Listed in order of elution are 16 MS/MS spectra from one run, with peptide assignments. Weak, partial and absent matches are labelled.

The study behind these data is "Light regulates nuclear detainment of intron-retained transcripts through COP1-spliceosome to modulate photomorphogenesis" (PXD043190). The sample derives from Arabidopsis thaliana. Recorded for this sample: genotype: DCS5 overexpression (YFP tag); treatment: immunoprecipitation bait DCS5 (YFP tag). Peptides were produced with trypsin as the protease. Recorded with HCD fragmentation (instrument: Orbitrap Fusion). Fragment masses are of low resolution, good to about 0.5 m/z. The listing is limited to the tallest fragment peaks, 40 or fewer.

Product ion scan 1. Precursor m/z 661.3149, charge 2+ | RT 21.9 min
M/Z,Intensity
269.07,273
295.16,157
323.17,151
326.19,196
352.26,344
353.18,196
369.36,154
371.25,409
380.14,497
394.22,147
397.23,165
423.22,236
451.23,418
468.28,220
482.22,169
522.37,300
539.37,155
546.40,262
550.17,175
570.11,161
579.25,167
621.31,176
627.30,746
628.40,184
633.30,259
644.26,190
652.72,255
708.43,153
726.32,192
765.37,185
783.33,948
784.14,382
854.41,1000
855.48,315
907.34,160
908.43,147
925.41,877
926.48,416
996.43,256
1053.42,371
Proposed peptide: GPNGAAAGVGAQHSQ (confidence 99%)
Formula: C53H84N20O20 | Explained intensity: 74% | Bond coverage: 10 of 14 | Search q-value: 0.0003 | Precursor neutral mass: 1320.615 Da | Termini: one end was not made by the enzyme
Assignments: b3 (269.07); b4 (326.19); y3 (371.25); b5-17 (380.14); b5 (397.23); b6-17 (451.23); b6 (468.28); y4-17 (482.22); b7 (539.37); y5 (570.11); b8-17 (579.25); y6 (627.30); y6+i (628.40); y14^2 (633.30); y7 (726.32); y8-18 (765.37); y8 (783.33); y8+i (784.14); y9 (854.41); y9+i (855.48); y10 (925.41); y10+i (926.48); y11 (996.43); y12 (1053.42)

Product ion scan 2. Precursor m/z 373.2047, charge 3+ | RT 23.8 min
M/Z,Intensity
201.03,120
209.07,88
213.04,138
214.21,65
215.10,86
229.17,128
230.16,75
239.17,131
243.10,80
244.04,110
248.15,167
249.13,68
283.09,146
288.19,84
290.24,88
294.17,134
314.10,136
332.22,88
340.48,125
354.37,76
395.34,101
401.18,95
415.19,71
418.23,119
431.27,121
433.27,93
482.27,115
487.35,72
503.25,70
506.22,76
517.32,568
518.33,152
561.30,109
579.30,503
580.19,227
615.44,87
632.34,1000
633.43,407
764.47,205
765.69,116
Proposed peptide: GAQPGKPSFTK (confidence 99%)
Formula: C50H80N14O15 | Explained intensity: 29% | Bond coverage: 6 of 10 | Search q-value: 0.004 | Precursor neutral mass: 1116.592 Da | Termini: one end was not made by the enzyme
Assignments: a3 (229.17); b3-18 (239.17); y2 (248.15); y5^2 (290.24); y3 (395.34); y8^2 (431.27); y4 (482.27); y5-18 (561.30); y5 (579.30); y5+i (580.19); y7 (764.47)

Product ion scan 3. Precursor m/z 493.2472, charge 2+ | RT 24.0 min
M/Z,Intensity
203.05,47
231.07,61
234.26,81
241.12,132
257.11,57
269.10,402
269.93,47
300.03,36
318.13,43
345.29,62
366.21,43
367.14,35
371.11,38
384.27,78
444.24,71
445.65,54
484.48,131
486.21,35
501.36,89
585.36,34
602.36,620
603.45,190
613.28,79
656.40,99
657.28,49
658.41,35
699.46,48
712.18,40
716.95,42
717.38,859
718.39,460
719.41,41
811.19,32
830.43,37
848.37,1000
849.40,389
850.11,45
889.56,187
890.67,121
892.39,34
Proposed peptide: HMDTGAVVR (confidence 99%)
Formula: C40H68N14O13S | Explained intensity: 81% | Bond coverage: 7 of 8 | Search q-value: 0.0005 | Precursor neutral mass: 984.480 Da | Termini: one end was not made by the enzyme
Assignments: b4-18^2 (234.26); a2 (241.12); y2-17 (257.11); b2 (269.10); b3-18 (366.21); b3 (384.27); y4 (444.24); p-18^2 (484.48); y5 (501.36); y6-17 (585.36); y6 (602.36); y6+i (603.45); b6 (613.28); y7-18 (699.46); b7 (712.18); y7 (717.38); y7+i (718.39); y8-18 (830.43); y8 (848.37); y8+i (849.40)

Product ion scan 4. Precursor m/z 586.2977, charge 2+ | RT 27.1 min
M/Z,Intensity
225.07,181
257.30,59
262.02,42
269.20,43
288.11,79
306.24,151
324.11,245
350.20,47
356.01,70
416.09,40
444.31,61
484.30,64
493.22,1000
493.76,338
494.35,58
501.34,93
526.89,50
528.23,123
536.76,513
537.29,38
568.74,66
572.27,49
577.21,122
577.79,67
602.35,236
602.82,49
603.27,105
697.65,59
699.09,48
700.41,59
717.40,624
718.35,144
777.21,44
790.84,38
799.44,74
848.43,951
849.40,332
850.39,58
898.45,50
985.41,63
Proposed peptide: VSHMDTGAVVR (confidence 99%)
Formula: C48H82N16O16S | Explained intensity: 73% | Bond coverage: 9 of 10 | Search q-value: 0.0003 | Precursor neutral mass: 1170.581 Da | Termini: one end was not made by the enzyme
Assignments: b3-18 (306.24); b3 (324.11); y4 (444.31); y9^2 (493.22); y5 (501.34); y10-18^2 or y10-17^2 (528.23); y10^2 (536.76); p-18^2 (577.21); y6 (602.35); y7 (717.40); y7+i (718.35); b8 (799.44); y8 (848.43); y8+i (849.40); b9 (898.45); y9 (985.41)

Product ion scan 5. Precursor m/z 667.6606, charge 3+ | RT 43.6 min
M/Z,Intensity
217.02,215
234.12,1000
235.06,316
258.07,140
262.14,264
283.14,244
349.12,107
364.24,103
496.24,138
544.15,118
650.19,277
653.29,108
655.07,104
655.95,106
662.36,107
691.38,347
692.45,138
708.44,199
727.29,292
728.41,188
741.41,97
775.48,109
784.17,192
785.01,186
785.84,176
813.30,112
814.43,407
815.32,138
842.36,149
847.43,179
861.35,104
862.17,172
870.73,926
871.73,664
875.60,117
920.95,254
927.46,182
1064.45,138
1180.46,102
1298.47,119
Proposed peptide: NFGDSVTTDHISPAGNIQK (confidence 90%)
Formula: C85H133N25O31 | Explained intensity: 48% | Bond coverage: 7 of 18 | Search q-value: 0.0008 | Precursor neutral mass: 1999.960 Da | Termini: one end was not made by the enzyme
Assignments: a2 (234.12); y2-17 (258.07); b2 (262.14); y7^2 (364.24); y13^2 (691.38); y7 (727.29); y15-18^2 (775.48); y8 (814.43); y8+i (815.32); y16^2 (842.36); y17-18^2 (861.35); y17^2 (870.73); y9 (927.46); y10 (1064.45)

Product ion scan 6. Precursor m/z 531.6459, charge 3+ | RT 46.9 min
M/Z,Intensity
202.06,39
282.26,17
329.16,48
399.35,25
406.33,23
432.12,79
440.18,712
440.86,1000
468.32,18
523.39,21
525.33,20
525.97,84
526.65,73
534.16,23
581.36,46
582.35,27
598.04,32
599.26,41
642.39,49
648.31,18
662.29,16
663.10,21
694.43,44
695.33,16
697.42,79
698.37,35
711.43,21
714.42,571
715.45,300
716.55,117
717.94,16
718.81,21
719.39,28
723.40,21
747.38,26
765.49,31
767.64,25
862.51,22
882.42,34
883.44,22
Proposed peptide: RIESLDPALLRPGR (confidence 99%)
Formula: C69H121N23O20 | Explained intensity: 52% | Bond coverage: 7 of 13 | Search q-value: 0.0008 | Precursor neutral mass: 1591.916 Da | Termini: one end was not made by the enzyme
Assignments: y3 (329.16); b3 (399.35); b7^2 (406.33); y8^2 (440.18); p-18^3 (525.97); y11^2 (598.04); b5 (599.26); y6-17 (694.43); y6-17+i (695.33); y6 (711.43); b6 (714.42); b6+i (715.45); y13^2 (718.81); b8 (882.42); b8+i (883.44)

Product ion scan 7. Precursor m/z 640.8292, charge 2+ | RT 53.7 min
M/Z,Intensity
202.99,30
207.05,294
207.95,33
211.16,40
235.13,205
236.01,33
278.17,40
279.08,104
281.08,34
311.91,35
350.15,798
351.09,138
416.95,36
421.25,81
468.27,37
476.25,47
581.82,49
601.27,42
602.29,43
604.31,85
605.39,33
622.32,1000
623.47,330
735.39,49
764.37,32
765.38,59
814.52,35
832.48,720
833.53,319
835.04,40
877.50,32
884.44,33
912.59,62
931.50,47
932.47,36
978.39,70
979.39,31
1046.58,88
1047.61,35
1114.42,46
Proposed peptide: AYDVPIPGYGTK (confidence 99%)
Formula: C60H89N13O18 | Explained intensity: 82% | Bond coverage: 6 of 11 | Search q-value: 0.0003 | Precursor neutral mass: 1279.644 Da | Termini: one end was not made by the enzyme
Assignments: a2 (207.05); b2 (235.13); y6^2 (311.91); b3 (350.15); b3+i (351.09); y8^2 (416.95); a4 (421.25); y4 (468.27); y6-18 (604.31); y6 (622.32); y6+i (623.47); y7 (735.39); y8-18 (814.52); y8 (832.48); y8+i (833.53); y9 (931.50); y10 (1046.58); y10+i (1047.61)

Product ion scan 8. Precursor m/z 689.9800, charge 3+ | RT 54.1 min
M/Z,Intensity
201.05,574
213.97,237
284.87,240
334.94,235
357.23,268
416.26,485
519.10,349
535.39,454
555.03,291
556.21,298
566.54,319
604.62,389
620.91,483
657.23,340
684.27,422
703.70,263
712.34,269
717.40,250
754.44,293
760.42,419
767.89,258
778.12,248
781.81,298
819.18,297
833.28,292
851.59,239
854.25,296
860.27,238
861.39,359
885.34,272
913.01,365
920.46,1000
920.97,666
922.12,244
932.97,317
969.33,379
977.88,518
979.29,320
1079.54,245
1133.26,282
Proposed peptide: AM[Oxidation]QIDHGGKGGGGGGGGPAN[Deamidated]NNK (confidence 10%) / AM[Oxidation]QIDHGGKGGGGGGGGPANNN[Deamidated]K (confidence 10%) / AM[Oxidation]Q[Deamidated]IDHGGKGGGGGGGGPANNNK (confidence 10%) / AM[Oxidation]QIDHGGKGGGGGGGGPANN[Deamidated]NK (confidence 10%) / another sequence or form (confidence 60%)
Precursor neutral mass: 2066.918 Da
Assignments for the leading candidate: b2-18 (201.05); p-18^3 (684.27); b6 (712.34); b18^2 or y8-18 (754.44); y20^2 (861.39)

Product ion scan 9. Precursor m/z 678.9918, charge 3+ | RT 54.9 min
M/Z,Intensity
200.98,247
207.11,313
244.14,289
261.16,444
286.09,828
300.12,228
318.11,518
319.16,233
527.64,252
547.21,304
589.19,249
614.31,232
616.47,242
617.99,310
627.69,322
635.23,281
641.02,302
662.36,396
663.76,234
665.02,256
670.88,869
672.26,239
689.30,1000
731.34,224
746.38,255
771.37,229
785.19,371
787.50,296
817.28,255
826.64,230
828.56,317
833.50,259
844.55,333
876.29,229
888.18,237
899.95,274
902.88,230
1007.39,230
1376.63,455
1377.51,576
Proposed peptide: IM[Oxidation]GLDLPSGGHLTHGYYTS (confidence 40%) / IM[Oxidation]GLDLPSGGHITHGYYTS (confidence 5%) / another sequence or form (confidence 55%)
The sequence fits with Ile and with Leu.
Precursor neutral mass: 2033.954 Da
Assignments for the leading candidate: y2 (207.11); b2-17 (244.14); b2 (261.16); b3-18 (300.12); b3 (318.11); y13^2 (689.30); y7 (828.56); b16^2 (833.50); y17^2 (888.18); y13 (1376.63)

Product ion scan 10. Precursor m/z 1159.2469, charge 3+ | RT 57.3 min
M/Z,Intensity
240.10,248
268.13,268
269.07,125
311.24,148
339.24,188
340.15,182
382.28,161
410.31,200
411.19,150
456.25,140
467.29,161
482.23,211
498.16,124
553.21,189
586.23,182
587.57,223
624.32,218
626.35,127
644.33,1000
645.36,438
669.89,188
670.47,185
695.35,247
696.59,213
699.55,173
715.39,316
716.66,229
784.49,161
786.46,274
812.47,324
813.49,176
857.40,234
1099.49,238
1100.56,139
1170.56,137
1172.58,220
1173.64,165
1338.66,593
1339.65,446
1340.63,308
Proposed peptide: RNVTDLIM[Oxidation]N[Deamidated]VGAGGGGGAPVAAAAPAAGGGAAAAPAAEEK (confidence 55%) / RNVTDLIM[Oxidation]NVGAGGGGGAPVAAAAPAAGGGAAAAPAAEEK with an M+1 precursor (confidence 5%) / RN[Deamidated]VTDLIM[Oxidation]NVGAGGGGGAPVAAAAPAAGGGAAAAPAAEEK (confidence 5%) / another sequence or form (confidence 35%)
Precursor neutral mass: 3474.719 Da
Assignments for the leading candidate: b5 (586.23); b10^2 (587.57); y6-18 (626.35); y6 (644.33); y6+i (645.36); y16^2 (669.89); y7 (715.39); a7 (784.49); y8 (786.46); b7 (812.47); b7+i (813.49); y9 (857.40); y13 (1099.49); y13+i (1100.56); y14 (1170.56); y16 (1338.66); y16+i (1339.65)

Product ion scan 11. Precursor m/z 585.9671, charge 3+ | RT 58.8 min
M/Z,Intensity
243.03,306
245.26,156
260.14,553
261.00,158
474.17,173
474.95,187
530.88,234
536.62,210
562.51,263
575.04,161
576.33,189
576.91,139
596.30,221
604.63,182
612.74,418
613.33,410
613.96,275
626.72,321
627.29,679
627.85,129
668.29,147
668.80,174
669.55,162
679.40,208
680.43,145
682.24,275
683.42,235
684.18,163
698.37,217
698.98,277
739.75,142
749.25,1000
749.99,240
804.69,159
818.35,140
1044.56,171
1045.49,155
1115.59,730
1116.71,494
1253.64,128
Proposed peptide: MQTGFGADRIPEAHIL (confidence 90%)
Formula: C77H122N22O23S | Explained intensity: 27% | Bond coverage: 6 of 15 | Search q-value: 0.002 | Precursor neutral mass: 1754.879 Da | Termini: one end was not made by the enzyme
Assignments: b2-17 (243.03); y2 (245.26); b2 (260.14); y8^2 (474.95); y11^2 (596.30); y6 (679.40); y13^2 (698.37); y14^2 (749.25)

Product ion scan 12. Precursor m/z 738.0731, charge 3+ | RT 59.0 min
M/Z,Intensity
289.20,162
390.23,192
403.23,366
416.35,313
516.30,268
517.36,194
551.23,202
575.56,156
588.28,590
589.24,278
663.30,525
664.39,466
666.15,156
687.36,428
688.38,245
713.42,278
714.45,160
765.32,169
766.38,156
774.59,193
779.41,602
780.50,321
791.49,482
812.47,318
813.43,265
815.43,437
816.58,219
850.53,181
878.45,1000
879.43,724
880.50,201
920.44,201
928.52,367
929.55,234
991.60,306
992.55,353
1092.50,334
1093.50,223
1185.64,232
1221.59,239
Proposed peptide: NREVTIVNTGTVLQVGDGIAR (confidence 90%)
Formula: C93H162N30O32 | Explained intensity: 32% | Bond coverage: 7 of 20 | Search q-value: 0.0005 | Precursor neutral mass: 2211.197 Da | Termini: one end was not made by the enzyme
Assignments: y4 (416.35); y6 (588.28); y6+i (589.24); y7 (687.36); y7+i (688.38); b6 (713.42); b6+i (714.45); b7 (812.47); y8 (815.43); y8+i (816.58); y9 (928.52); y9+i (929.55); y12 or b11 (1185.64)

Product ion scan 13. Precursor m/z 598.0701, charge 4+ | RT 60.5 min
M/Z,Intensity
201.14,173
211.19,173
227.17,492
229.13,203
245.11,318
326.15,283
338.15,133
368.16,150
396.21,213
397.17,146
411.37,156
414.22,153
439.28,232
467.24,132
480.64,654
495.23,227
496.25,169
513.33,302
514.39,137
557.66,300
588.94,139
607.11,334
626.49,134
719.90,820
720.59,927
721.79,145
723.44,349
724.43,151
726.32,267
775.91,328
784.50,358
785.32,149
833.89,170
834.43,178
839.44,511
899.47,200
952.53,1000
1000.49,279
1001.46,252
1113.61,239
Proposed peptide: ENGLVPIVEPEVLTDGSHDIKK (confidence 90%)
Formula: C105H173N27O36 | Explained intensity: 42% | Bond coverage: 9 of 21 | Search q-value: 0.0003 | Precursor neutral mass: 2388.251 Da | Termini: one end was not made by the enzyme
Assignments: b4-18 (396.21); b4 (414.22); y13^3 (480.64); b5-18 (495.23); b5 (513.33); b5+i (514.39); y11^2 (607.11); y17^3 (626.49); y13^2 (719.90); b7 (723.44); b7+i (724.43); y7 (784.50); y7+i (785.32); y15^2 (834.43); y8 (899.47); y9 (1000.49); y10 (1113.61)

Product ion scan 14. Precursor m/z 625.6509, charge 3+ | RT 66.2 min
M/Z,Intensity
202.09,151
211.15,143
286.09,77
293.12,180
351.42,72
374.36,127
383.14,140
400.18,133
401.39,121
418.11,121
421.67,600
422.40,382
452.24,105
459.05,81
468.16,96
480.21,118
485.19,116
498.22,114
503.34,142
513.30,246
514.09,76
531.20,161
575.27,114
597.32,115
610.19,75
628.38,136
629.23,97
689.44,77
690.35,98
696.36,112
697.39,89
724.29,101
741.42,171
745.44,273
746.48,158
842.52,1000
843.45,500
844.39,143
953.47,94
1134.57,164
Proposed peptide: NSDTLPIYEPGLDDVVK (confidence 99%)
Formula: C83H131N19O30 | Explained intensity: 60% | Bond coverage: 8 of 16 | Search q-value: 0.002 | Precursor neutral mass: 1873.931 Da | Termini: one end was not made by the enzyme
Assignments: b2 (202.09); b4-18 (400.18); b4 (418.11); y8^2 (421.67); b5-18 (513.30); b5 (531.20); y5 (575.27); b6-18 (610.19); b6 (628.38); b7-17 (724.29); b7 (741.42); y7 (745.44); y7+i (746.48); y8 (842.52); y8+i (843.45); y9-18 (953.47); y10 (1134.57)

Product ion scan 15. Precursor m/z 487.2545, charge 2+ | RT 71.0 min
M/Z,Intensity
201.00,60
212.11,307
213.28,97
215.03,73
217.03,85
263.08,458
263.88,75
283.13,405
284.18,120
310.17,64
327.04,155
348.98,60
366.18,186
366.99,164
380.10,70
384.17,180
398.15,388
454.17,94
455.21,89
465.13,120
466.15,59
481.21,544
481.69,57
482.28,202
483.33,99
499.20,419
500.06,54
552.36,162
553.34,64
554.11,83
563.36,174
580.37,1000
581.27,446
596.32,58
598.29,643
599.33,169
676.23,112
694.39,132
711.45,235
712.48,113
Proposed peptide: DPNATVIML (confidence 99%)
Formula: C42H72N10O14S | Explained intensity: 43% | Bond coverage: 5 of 8 | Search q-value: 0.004 | Precursor neutral mass: 972.494 Da | Termini: one end was not made by the enzyme
Assignments: y2 (263.08); b3-17 (310.17); b3 (327.04); b4-18 (380.10); b4 (398.15); b5-18 (481.21); b5 (499.20); b5+i (500.06); b6 (598.29); b6+i (599.33); b7-17 (694.39); b7 (711.45); b7+i (712.48)

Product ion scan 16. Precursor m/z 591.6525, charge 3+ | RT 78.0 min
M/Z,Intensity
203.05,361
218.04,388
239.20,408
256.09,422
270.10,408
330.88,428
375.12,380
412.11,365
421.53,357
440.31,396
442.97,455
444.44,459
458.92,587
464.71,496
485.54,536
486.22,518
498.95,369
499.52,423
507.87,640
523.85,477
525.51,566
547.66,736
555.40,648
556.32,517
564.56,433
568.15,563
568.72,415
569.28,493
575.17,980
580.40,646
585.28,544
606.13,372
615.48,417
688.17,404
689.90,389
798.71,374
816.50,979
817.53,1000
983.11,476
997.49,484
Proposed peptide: IPSAVGYQPTLASDLGAL (confidence 40%) / another sequence or form (confidence 60%)
Precursor neutral mass: 1771.936 Da
Assignments: y2 (203.05); a3 (270.10); b10^2 (507.87); b6 (525.51); b11^2 (564.56); y6 (575.17); b8 (816.50)